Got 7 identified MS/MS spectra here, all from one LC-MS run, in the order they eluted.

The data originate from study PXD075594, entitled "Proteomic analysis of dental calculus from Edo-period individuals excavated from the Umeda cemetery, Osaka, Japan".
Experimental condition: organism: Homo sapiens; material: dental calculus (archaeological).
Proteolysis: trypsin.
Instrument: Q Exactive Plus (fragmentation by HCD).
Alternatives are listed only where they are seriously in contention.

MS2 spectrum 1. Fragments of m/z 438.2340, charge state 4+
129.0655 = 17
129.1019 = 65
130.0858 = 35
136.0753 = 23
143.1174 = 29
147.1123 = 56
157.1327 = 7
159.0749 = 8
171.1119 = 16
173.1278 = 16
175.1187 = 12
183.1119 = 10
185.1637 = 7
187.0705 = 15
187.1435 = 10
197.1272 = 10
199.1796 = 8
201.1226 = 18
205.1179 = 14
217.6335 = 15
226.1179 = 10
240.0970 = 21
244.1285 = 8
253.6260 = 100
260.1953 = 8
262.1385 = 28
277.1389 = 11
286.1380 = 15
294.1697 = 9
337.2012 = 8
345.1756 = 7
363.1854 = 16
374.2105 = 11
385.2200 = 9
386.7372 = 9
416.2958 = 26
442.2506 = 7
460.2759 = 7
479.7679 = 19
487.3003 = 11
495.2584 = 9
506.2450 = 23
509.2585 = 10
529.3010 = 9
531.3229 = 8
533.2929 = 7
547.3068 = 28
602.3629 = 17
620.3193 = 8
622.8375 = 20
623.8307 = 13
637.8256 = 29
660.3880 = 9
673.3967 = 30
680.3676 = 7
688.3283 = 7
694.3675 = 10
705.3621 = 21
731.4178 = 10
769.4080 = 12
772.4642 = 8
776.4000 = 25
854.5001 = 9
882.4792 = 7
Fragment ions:
* 253.6260 = b4^2+
* 129.1019 = y1-H2O
* 147.1123 = y1
* 130.0858 = y1-NH3
* 637.8256 = b11^2+
* 262.1385 = y2
* 506.2450 = b4
* 622.8375 = y11^2+
* 363.1854 = y3
* 277.1389 = b2-NH3
* 694.3675 = b12^2+
* 509.2585 = b8^2+
* 294.1697 = b2
* 620.3193 = y6
* 244.1285 = y2-H2O
* 533.2929 = y5
* 345.1756 = y3-H2O
Putative IDs:
* HRPDHRAFLSGLTDK, 0.99
Elemental formula: C76H120N26O22
Neutral mass: 1748.907 Da
Order taken from the database: H1-R2, P3-D4, H5-F8

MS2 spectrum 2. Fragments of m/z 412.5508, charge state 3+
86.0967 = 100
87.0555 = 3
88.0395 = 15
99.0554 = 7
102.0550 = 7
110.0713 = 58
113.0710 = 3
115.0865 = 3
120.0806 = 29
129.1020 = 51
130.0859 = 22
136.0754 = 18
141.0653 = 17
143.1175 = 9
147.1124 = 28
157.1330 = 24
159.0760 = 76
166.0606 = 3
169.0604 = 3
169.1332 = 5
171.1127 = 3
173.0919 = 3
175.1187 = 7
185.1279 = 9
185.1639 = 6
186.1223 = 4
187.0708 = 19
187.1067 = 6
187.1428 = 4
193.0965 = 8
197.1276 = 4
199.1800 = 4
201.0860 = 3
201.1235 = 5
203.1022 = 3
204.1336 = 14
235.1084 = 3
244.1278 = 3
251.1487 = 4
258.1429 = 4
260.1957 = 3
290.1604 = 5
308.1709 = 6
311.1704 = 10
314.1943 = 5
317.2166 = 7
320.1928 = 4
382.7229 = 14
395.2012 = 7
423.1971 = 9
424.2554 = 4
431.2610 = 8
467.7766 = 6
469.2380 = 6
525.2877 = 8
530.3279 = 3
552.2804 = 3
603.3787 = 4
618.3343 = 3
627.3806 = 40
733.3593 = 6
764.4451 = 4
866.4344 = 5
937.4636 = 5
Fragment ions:
* 86.0967 = Imm-L/I
* 159.0760 = a2
* 110.0713 = Imm-H
* 129.1020 = y1-H2O
* 627.3806 = y6
* 147.1124 = y1
* 130.0859 = y1-NH3
* 187.0708 = b2
* 88.0395 = a1
* 382.7229 = y7^2+
* 204.1336 = y2
* 311.1704 = int. PVN
* 143.1175 = int. GL-CO
* 423.1971 = int. DGLH
* 525.2877 = y10^2+
* 431.2610 = y4
* 317.2166 = y3
* 187.1067 = y2-NH3
* 467.7766 = y9^2+
* 308.1709 = int. GLH
* 314.1943 = y6^2+
* 169.1332 = int. PV-CO
* 186.1223 = y2-H2O
* 764.4451 = y7
* 197.1276 = int. PV
* 251.1487 = int. LH
* 424.2554 = int. PVNL
* 87.0555 = Imm-N
* 171.1127 = int. GL
* 169.0604 = b2-H2O
* 530.3279 = y5
Putative IDs:
* DADGLHPVNLGK, 0.99
Elemental formula: C53H86N16O18
Neutral mass: 1234.631 Da
Order taken from the database: D1-A2, G4-L5

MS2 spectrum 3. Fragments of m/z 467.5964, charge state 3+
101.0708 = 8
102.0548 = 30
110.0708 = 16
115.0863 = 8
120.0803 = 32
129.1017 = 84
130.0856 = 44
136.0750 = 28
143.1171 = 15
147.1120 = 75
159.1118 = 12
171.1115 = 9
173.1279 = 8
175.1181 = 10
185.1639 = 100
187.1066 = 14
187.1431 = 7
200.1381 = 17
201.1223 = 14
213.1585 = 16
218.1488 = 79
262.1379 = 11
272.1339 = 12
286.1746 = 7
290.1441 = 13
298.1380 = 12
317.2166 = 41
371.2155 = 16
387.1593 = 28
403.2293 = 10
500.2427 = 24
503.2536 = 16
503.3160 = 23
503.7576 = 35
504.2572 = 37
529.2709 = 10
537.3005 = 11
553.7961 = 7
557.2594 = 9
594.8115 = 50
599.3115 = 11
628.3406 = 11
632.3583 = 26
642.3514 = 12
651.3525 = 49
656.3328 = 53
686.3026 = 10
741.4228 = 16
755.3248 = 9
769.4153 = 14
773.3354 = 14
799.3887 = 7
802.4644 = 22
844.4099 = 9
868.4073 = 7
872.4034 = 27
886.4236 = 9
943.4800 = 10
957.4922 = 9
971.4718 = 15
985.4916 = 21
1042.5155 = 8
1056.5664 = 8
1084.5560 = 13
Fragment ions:
* 185.1639 = a2
* 129.1017 = y1-H2O
* 218.1488 = y2
* 147.1120 = y1
* 656.3328 = b6
* 594.8115 = y11^2+
* 651.3525 = y12^2+
* 130.0856 = y1-NH3
* 317.2166 = y3
* 102.0548 = Imm-E
* 387.1593 = int. DRD
* 632.3583 = y6
* 500.2427 = int. IDRD
* 503.3160 = y5
* 802.4644 = y8
* 985.4916 = b9
* 200.1381 = y2-H2O
* 741.4228 = a7
* 213.1585 = b2
* 143.1171 = int. GI-CO
* 187.1066 = int. SV
* 201.1223 = y2-NH3
* 769.4153 = b7
* 1084.5560 = b10
* 272.1339 = int. DR
* 159.1118 = y3^2+
* 642.3514 = y12-H2O^2+
* 537.3005 = y10^2+
* 599.3115 = b5
* 628.3406 = a6
* 957.4922 = a9
* 171.1115 = int. GI
* 1056.5664 = y10-NH3
* 286.1746 = int. SVV
Putative IDs:
* VIDRDGIESVVAK, 0.99
Elemental formula: C60H105N17O21
Neutral mass: 1399.767 Da
Order taken from the database: R4-D5

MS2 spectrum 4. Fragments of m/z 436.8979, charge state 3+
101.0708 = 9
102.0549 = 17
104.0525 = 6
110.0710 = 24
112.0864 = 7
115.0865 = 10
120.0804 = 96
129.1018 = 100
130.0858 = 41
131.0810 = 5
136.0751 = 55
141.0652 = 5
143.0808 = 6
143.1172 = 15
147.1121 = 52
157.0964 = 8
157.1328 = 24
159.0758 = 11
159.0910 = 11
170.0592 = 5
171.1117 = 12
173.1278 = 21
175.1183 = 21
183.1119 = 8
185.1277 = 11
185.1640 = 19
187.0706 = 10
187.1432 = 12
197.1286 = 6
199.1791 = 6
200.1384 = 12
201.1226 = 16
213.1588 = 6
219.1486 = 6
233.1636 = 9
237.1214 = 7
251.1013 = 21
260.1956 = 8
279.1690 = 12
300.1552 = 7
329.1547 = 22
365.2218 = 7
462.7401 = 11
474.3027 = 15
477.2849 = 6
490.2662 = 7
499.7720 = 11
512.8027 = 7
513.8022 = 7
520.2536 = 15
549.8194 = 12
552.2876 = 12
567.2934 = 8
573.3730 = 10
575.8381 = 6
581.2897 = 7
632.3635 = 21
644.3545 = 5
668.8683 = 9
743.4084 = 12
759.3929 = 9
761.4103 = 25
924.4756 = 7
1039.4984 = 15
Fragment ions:
* 129.1018 = y1-H2O
* 136.0751 = Imm-Y
* 147.1121 = y1
* 130.0858 = y1-NH3
* 761.4103 = y6
* 632.3635 = y5
* 102.0549 = Imm-E
* 520.2536 = y8^2+
* 143.1172 = a2
* 1039.4984 = y8
* 171.1117 = b2
* 462.7401 = y7^2+
* 112.0864 = Imm-R-NH3
* 924.4756 = y7
Putative IDs:
* IGVDYESLREK, 0.99
Elemental formula: C57H93N15O20
Neutral mass: 1307.672 Da
Order taken from the database: I1-G2, S7-E10

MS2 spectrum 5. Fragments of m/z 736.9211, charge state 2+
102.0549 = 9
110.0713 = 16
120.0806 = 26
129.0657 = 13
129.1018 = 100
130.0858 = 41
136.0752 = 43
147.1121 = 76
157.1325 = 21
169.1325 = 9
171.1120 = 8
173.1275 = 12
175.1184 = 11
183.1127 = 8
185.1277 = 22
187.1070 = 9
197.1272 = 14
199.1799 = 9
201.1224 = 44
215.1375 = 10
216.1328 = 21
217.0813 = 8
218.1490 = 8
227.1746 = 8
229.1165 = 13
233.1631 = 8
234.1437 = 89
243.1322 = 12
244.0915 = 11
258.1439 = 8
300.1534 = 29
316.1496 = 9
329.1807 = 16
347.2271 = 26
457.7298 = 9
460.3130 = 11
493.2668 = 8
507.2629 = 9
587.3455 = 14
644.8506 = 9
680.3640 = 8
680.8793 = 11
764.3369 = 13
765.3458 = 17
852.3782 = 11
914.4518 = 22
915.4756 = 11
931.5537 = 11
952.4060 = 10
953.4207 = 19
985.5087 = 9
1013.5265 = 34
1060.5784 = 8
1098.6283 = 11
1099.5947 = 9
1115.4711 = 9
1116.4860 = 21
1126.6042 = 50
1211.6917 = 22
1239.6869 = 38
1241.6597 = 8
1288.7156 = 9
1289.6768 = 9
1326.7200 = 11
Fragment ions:
* 129.1018 = y1-H2O
* 234.1437 = y2
* 147.1121 = y1
* 1126.6042 = b10
* 201.1224 = int. LS
* 130.0858 = y1-NH3
* 1239.6869 = b11
* 1013.5265 = b9
* 300.1534 = b3
* 347.2271 = y3
* 1211.6917 = a11
* 185.1277 = b2
* 914.4518 = b8
* 157.1325 = a2
* 216.1328 = y2-H2O
* 587.3455 = y10^2+
* 229.1165 = int. DL
* 243.1322 = int. LE
* 173.1275 = int. LS-CO
* 931.5537 = y8
* 460.3130 = y4
* 1326.7200 = b12
* 215.1375 = int. LE-CO
* 1288.7156 = y11
* 644.8506 = y11^2+
* 199.1799 = int. LL-CO
* 457.7298 = b8^2+
* 507.2629 = b9^2+
* 102.0549 = Imm-E
* 217.0813 = int. ES
* 227.1746 = int. LL
* 183.1127 = int. LS-H2O
Putative IDs:
* LADLESREVLLSK, 0.99
Elemental formula: C64H113N17O22
Neutral mass: 1471.828 Da
Order taken from the database: L1-A2, L4-E5, S6-E8

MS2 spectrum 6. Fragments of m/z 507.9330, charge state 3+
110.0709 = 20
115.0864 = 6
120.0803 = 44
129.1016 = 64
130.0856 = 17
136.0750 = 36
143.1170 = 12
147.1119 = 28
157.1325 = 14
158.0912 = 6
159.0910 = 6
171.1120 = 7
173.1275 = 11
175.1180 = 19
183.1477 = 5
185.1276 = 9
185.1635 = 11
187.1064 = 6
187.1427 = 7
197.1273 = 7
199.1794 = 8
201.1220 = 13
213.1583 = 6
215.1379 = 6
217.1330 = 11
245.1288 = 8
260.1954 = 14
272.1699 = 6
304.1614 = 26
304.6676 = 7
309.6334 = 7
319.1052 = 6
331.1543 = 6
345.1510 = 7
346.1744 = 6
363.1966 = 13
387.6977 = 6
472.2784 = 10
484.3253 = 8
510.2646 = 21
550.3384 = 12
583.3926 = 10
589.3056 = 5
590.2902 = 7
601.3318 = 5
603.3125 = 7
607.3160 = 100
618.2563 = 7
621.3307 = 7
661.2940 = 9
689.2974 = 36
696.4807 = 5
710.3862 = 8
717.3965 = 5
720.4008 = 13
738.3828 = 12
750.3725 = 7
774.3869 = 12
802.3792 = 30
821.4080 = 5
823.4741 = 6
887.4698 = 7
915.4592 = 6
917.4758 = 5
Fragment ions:
* 607.3160 = y5
* 120.0803 = Imm-F
* 689.2974 = b6
* 802.3792 = b7
* 304.1614 = y5^2+
* 510.2646 = y4
* 175.1180 = y1
* 157.1325 = int. AL-CO
* 720.4008 = y6
* 363.1966 = y3
* 774.3869 = a7
* 738.3828 = b7-CH4SO
* 217.1330 = int. PF-CO
* 185.1276 = int. AL
* 245.1288 = int. PF
* 590.2902 = y5-NH3
* 887.4698 = a8
* 618.2563 = b5
* 345.1510 = b6^2+
* 309.6334 = b5^2+
* 346.1744 = y3-NH3
* 915.4592 = b8
* 158.0912 = a2
* 589.3056 = y5-H2O
Putative IDs:
* NAREM[Oxidation]ALLPFTSR, 0.99
Elemental formula: C65H108N20O20S
Neutral mass: 1520.777 Da
Order taken from the database: N1-M5, T11-S12

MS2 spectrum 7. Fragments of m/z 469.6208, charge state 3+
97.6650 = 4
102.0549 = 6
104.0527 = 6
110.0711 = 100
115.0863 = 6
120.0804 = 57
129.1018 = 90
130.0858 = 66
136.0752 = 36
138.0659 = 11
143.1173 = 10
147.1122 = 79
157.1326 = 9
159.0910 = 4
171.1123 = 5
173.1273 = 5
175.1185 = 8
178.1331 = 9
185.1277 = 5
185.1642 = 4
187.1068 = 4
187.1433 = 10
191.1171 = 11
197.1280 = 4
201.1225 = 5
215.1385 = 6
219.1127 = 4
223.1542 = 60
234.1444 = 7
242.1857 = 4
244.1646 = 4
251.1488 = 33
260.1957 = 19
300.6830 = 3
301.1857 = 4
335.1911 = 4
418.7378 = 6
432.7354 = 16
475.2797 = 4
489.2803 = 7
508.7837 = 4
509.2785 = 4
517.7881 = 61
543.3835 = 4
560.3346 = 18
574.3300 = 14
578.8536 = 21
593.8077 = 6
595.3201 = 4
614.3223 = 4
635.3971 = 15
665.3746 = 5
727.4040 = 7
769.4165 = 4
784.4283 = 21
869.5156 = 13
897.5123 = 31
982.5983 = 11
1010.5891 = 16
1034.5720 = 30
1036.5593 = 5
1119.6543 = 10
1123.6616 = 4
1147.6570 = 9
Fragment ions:
* 110.0711 = Imm-H
* 129.1018 = y1-H2O
* 147.1122 = y1
* 130.0858 = y1-NH3
* 517.7881 = b9^2+
* 223.1542 = a2
* 251.1488 = b2
* 1034.5720 = b9
* 578.8536 = y10^2+
* 260.1957 = y2
* 432.7354 = b7^2+
* 635.3971 = y11^2+
* 574.3300 = b10^2+
* 143.1173 = int. LG-CO
* 1119.6543 = a10
* 187.1433 = y3^2+
* 1147.6570 = b10
* 489.2803 = b8^2+
* 215.1385 = int. IT
* 102.0549 = Imm-E
* 171.1123 = int. LG
* 197.1280 = int. IT-H2O
* 508.7837 = b9-H2O^2+
* 242.1857 = y2-H2O
* 543.3835 = y5
* 509.2785 = b9-NH3^2+
Putative IDs:
* HITLRNELGLLK, 0.99
Elemental formula: C63H111N19O17
Neutral mass: 1405.841 Da
Order taken from the database: T3-E7